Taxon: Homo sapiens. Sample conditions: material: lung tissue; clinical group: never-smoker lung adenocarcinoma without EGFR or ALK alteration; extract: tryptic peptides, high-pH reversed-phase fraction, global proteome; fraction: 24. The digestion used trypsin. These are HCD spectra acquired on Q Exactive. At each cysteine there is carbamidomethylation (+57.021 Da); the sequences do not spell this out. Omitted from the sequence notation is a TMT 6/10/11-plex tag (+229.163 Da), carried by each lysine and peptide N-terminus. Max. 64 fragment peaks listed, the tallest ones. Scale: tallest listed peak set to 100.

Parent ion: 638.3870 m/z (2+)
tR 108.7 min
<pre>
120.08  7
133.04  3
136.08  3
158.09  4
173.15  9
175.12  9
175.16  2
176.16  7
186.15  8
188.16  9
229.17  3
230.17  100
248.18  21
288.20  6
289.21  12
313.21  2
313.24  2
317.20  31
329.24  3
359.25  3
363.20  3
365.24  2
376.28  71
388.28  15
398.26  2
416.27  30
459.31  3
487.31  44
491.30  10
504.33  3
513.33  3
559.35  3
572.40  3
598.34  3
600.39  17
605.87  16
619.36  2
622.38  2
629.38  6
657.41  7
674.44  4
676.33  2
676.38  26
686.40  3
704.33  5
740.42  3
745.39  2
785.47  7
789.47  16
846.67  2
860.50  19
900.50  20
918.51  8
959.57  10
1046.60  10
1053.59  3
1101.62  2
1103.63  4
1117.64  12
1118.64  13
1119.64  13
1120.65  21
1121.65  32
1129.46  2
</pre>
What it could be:
#1 SVALGQDK	0.99
Intensity explained: 63%
Source protein: Centrosomal protein of 97 kDa (CEP97, Q8IW35)
Organism: Homo sapiens
Residues the ladder does not order: none
Interpreted peaks:
cleaved tag: 230.17
y1: 376.28
b3: 487.31
b1: 317.20
b2: 416.27
y4: 676.38
b7: 900.50
y6: 860.50
b4: 600.39
y5: 789.47
a2: 388.28
a1: 289.21
y2: 491.30
y7: 959.57
b6: 785.47
b5: 657.41
p-H2O^2+: 629.38
a3: 459.31
y1-NH3: 359.25
a4: 572.40
b2-H2O: 398.26
y3: 619.36